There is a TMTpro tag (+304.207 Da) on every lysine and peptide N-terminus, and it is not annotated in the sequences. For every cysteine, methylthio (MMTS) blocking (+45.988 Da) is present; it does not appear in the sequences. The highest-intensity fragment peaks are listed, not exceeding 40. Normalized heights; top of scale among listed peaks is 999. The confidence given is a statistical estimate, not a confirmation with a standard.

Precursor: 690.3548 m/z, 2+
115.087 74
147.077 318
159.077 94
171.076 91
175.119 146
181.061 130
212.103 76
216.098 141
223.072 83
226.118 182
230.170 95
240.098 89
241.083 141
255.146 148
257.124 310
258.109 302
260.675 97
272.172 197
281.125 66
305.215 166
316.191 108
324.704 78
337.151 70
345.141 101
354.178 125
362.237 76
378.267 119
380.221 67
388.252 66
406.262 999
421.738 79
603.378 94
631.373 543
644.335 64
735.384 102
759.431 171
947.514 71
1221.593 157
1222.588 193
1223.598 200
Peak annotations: [(147.077, "y1"), (159.077, "int(SA)"), (216.098, "int(SQ)"), (226.118, "int(PQ)"), (257.124, "y2-H2O"), (258.109, "y2-NH3"), (305.215, "whole tag"), (345.141, "y3-NH3"), (354.178, "int(PQQ)"), (378.267, "a1"), (406.262, "b1"), (603.378, "a3"), (631.373, "b3"), (759.431, "b4"), (947.514, "b6")]
Match: TPQQTSASQQ
Probability: 99%
PTMs: only the fixed ones; Calculated mass: 1378.7013 Da; Intensity explained: 58%; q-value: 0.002; Protein's organism: Homo sapiens; Residues whose order the peaks leave open: P2-Q3, T5-S6, A7-Q9

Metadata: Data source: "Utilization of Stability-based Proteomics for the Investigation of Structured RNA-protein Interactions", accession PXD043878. Sample source (organism): Homo sapiens. Conditions of this sample: strain: LNCaP; material: nuclear lysate. Peptides were generated by digestion with trypsin. The mass spectrometer used was Orbitrap Exploris 480, with HCD as the fragmentation method.